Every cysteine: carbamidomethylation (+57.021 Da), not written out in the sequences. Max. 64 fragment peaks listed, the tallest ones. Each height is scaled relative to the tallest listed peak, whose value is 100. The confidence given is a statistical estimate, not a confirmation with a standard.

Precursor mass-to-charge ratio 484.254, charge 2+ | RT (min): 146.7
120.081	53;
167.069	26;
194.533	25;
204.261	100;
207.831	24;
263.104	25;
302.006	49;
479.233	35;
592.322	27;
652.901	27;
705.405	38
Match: FDLIW(+3.99)NR - highly likely
Modified residues: oxidation to kynurenine on W5
Formula: C45H66N12O12
Cleavages seen: 3 of 6
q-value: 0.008
Source protein: ATP synthase mitochondrial F1 complex assembly factor 1 (ATPAF1, Q5TC12)
Order not fixed by the main ion series: F1-D2, W5-R7
Fragment assignments: 120.081: immonium F; 263.104: b2; 479.233: y3; 592.322: y4; 705.405: y5

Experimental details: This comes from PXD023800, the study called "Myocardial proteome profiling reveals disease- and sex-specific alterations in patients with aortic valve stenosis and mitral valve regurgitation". Taxonomy: Homo sapiens. Sample conditions: run type: pooled QC; method: Q Exactive HF-X, label-free data-dependent acquisition, unfractionated. Peptides were generated by digestion with trypsin. The method of fragmentation was HCD.